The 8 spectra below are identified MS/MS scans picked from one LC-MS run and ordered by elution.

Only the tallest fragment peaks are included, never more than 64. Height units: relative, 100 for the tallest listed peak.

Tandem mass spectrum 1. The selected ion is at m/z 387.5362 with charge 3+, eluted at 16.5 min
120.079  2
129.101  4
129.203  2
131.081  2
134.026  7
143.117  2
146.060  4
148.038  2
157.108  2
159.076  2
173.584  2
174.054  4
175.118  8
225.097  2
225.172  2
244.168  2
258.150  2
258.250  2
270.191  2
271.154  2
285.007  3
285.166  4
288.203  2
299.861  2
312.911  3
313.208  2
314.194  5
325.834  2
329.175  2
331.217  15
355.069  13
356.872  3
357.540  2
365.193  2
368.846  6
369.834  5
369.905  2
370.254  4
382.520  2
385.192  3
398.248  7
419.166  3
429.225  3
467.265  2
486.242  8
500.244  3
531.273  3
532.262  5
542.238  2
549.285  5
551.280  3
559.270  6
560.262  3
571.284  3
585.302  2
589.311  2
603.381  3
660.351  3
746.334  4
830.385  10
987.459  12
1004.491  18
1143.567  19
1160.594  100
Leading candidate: RQIC[+58.0055]VGDRR
Est. probability: 0.90
Measured neutral mass: 1159.587 Da
Assignments: 157.108 = y1-H2O, 175.118 = y1, 285.166 = b2, 313.208 = y2-H2O, 314.194 = y2-NH3, 331.217 = y2, 370.254 = a3, 398.248 = b3, 429.225 = y3-NH3, 486.242 = y4-NH3, 542.238 = b4-NH3, 559.270 = b4, 585.302 = y5-NH3, 746.334 = y6-NH3, 830.385 = b7, 987.459 = y8-NH3, 1004.491 = y8, 1160.594 = p

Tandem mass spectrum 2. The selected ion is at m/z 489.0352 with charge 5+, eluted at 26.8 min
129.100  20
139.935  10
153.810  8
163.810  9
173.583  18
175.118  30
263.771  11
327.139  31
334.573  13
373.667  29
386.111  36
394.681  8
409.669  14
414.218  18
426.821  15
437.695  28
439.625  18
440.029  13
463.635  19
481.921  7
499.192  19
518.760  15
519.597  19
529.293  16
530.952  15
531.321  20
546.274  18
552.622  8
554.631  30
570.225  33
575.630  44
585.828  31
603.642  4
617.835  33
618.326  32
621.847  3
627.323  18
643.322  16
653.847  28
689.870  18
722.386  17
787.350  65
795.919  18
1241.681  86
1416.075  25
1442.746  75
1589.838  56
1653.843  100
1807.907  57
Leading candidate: SC[+58.0055]HLAM[+15.9949]APNHAVVSRM[+15.9949]DKVER
Est. probability: 0.90
Measured neutral mass: 2440.140 Da
Assignments: 175.118 = y1, 386.111 = b3, 499.192 = b4, 518.760 = y8^2, 519.597 = y13^3, 531.321 = y4, 570.225 = b5, 575.630 = y15^3, 585.828 = y10-CH4SO^2, 617.835 = y10^2, 1241.681 = y11-CH4SO, 1442.746 = y12, 1589.838 = y14-CH4SO, 1653.843 = y14, 1807.907 = y16-CH4SO

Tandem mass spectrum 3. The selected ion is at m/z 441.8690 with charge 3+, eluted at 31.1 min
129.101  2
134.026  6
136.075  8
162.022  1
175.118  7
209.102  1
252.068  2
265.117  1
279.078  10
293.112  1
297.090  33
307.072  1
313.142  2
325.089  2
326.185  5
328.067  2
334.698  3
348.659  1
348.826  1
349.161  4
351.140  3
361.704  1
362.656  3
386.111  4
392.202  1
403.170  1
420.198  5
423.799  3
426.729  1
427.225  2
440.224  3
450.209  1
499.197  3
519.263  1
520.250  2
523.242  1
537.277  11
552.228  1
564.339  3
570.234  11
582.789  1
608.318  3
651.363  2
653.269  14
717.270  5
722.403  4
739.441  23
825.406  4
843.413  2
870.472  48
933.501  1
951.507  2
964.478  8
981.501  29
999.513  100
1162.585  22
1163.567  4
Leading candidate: C[+58.0055]YEMASHLRR
Est. probability: 0.90
Measured neutral mass: 1322.585 Da
Assignments: 134.026 = a1, 136.075 = Y immonium, 175.118 = y1, 265.117 = YE-CO internal, 293.112 = YE internal, 297.090 = a2, 307.072 = b2-H2O, 325.089 = b2, 326.185 = y5-NH3^2, 334.698 = y5^2, 361.704 = y6-NH3^2, 426.729 = y7-H2O^2, 427.225 = y7-NH3^2, 564.339 = y4-NH3, 651.363 = y5-NH3, 722.403 = y6-NH3, 739.441 = y6, 870.472 = y7, 981.501 = y8-H2O, 999.513 = y8, 1162.585 = y9

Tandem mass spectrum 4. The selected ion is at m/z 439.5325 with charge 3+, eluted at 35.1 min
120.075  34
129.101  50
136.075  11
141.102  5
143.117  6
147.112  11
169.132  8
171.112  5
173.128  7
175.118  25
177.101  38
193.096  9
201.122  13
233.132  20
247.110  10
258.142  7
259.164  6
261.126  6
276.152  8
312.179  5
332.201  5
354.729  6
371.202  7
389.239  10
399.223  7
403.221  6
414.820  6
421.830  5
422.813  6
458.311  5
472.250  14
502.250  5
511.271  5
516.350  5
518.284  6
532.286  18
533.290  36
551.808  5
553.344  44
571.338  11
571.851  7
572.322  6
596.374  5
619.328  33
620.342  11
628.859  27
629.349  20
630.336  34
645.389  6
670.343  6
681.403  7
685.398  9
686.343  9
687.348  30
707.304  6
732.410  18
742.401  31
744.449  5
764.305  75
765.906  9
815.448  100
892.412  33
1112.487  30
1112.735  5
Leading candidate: GFGYKGSC[+58.0055]FHR
Est. probability: 0.90
Measured neutral mass: 1315.576 Da
Assignments: 136.075 = Y immonium, 175.118 = y1, 177.101 = a2, 312.179 = y2, 707.304 = y5, 764.305 = y6, 892.412 = y7, 1112.487 = y9

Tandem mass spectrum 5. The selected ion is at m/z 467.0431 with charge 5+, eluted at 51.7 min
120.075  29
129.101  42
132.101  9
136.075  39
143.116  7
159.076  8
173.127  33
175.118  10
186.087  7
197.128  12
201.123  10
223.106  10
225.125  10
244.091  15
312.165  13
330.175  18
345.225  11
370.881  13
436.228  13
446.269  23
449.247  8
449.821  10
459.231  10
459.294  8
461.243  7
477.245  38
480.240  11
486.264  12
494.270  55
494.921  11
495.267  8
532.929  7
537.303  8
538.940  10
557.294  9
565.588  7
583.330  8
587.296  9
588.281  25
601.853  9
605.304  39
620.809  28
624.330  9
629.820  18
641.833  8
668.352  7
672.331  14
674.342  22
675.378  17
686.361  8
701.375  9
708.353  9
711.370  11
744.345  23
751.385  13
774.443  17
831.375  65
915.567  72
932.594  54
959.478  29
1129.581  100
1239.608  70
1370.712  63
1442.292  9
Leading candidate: KGGSFQLNELQGLKSC[+58.0055]HTGLR
Est. probability: 0.90
Measured neutral mass: 2330.179 Da
Assignments: 159.076 = TG internal, 175.118 = y1, 186.087 = QG internal, 244.091 = NE internal, 312.165 = b4-H2O, 330.175 = b4, 345.225 = y3, 446.269 = y4, 449.247 = a5, 459.231 = b5-H2O, 477.245 = b5, 480.240 = y8^2, 583.330 = y5, 587.296 = b6-H2O, 588.281 = b6-NH3, 605.304 = b6, 620.809 = y11-NH3^2, 744.345 = y6, 831.375 = y7, 959.478 = y8, 1129.581 = y10, 1239.608 = y11-H2O, 1370.712 = y12

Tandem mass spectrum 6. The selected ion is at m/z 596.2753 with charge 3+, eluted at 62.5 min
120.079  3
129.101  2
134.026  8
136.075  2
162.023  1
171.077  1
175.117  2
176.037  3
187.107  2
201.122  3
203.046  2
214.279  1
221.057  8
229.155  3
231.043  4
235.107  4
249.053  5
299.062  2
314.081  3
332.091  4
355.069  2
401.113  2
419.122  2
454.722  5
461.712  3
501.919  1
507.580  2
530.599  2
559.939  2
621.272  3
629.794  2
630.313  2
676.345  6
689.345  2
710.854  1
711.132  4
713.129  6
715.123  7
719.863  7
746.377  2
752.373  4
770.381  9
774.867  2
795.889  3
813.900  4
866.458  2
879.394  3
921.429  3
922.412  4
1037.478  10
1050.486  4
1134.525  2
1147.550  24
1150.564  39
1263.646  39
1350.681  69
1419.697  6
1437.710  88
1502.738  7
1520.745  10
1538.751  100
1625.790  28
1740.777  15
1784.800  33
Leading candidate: C[+58.0055]STSSLLEAC[+58.0055]TFRRP
Est. probability: 0.90
Measured neutral mass: 1785.804 Da
Assignments: 120.079 = F immonium, 134.026 = a1, 201.122 = SL internal, 221.057 = a2, 231.043 = b2-H2O, 249.053 = b2, 332.091 = b3-H2O, 419.122 = b4-H2O, 454.722 = y7^2, 1037.478 = y8, 1150.564 = y9, 1263.646 = y10, 1350.681 = y11, 1419.697 = y12-H2O, 1437.710 = y12, 1520.745 = y13-H2O, 1538.751 = y13, 1625.790 = y14

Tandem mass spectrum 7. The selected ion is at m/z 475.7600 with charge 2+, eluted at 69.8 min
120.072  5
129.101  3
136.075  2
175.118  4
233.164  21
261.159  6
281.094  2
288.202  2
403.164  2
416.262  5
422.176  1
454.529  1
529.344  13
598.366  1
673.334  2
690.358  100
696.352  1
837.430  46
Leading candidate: LFC[+58.0055]LQLR
Est. probability: 0.90
Measured neutral mass: 949.505 Da
Assignments: 175.118 = y1, 233.164 = a2, 261.159 = b2, 288.202 = y2, 403.164 = C[+58.0055]LQ internal, 416.262 = y3, 422.176 = b3, 529.344 = y4, 673.334 = y5-NH3, 690.358 = y5, 837.430 = y6

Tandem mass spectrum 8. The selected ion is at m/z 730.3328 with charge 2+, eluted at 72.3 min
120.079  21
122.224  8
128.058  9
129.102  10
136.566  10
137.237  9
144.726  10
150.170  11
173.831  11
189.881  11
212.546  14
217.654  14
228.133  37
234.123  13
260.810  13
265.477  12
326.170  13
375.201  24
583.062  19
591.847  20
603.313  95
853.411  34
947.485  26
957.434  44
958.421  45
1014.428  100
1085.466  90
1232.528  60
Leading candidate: INFAC[+58.0055]SYPLDMK
Est. probability: 0.90
Measured neutral mass: 1458.651 Da
Assignments: 120.079 = F immonium, 129.102 = y1-H2O, 228.133 = b2, 326.170 = PLD internal, 375.201 = b3, 603.313 = y5, 853.411 = y7, 1014.428 = y8, 1085.466 = y9, 1232.528 = y10

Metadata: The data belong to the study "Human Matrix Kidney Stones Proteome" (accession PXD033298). The sample was obtained from Homo sapiens. Proteomic characterisation of human kidney matrix stones to describe their protein composition. Three stones from patients with nephrolithiasis were each analysed in up to three technical replicate LC-MS/MS runs, without a comparison group. Proteolytic enzyme: trypsin. For these measurements the instrument was Orbitrap Fusion.